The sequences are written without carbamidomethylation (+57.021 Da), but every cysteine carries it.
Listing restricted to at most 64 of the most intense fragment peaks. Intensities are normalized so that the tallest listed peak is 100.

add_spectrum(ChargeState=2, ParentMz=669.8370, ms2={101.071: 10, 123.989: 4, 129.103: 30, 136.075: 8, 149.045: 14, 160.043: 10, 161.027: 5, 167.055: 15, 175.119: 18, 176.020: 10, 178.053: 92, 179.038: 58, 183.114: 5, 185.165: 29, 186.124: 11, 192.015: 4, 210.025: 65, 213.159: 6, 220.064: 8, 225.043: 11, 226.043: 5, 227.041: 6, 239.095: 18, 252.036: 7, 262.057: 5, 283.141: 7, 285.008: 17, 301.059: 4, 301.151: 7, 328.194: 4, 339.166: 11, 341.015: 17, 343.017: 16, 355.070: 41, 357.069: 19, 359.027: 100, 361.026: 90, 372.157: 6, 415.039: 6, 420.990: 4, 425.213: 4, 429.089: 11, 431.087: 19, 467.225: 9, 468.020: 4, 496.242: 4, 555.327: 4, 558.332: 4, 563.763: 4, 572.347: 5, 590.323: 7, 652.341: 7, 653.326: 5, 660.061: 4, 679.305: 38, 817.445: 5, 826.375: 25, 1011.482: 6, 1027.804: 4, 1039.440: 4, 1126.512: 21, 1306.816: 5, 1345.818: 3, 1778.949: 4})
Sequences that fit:
1. LVDGKFPDYER 99%
Elemental formula: C61H91N15O19
Error: -1.6 ppm
Matched intensity: 16%
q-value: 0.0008
Measured neutral mass: 1337.659 Da
Residues whose order the peaks leave open: L1-V2, G4-K5, P7-D8, Y9-E10
Ion assignments:
y5	679.305
a2	185.165
y6	826.375
y9	1126.512
y1	175.119
y3	467.225
imm. Y	136.075
y8	1011.482
b2	213.159
y9++	563.763

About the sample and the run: Proteins were cut into peptides with trypsin. The experiment used Orbitrap Fusion as its mass spectrometer. Where isotope peaks gave a fragment's charge, it was converted to its singly charged m/z.